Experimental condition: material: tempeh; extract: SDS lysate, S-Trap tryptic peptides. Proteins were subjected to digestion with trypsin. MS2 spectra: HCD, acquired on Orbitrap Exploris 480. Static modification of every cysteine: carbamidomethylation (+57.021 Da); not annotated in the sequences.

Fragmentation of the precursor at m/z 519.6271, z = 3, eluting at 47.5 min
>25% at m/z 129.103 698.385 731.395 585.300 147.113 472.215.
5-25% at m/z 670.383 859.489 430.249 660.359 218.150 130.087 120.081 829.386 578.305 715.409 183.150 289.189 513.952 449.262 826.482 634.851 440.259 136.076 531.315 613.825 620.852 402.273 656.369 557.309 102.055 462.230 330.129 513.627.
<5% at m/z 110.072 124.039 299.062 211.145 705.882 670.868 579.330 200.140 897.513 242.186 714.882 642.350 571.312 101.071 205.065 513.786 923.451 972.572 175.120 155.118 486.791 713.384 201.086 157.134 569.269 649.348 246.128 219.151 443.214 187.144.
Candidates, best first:
* RGEEILKAEEIAAK, 99%
PTMs: none; Order not fixed by the main ion series: R1-E4
Annotated peaks:
129.103 → y1-H2O
698.385 → b6
731.395 → y7
585.300 → b5
147.113 → y1
472.215 → b4
859.489 → y8
430.249 → y8^2+
660.359 → y6
218.150 → y2
130.087 → y1-NH3
578.305 → b10^2+
289.189 → y3
513.952 → precursor-NH3^3+
449.262 → b8^2+
826.482 → b7
634.851 → b11^2+
440.259 → b8-H2O^2+
531.315 → y5
402.273 → y4
557.309 → a5
102.055 → immonium E
330.129 → int(AEE)
513.627 → precursor-H2O^3+
705.882 → b13^2+
200.140 → y2-H2O
897.513 → b8
242.186 → int(LK)
642.350 → y6-H2O
513.786 → b9^2+
972.572 → y9
486.791 → y9^2+
713.384 → y7-H2O
201.086 → int(AE)
443.214 → int(AEEI)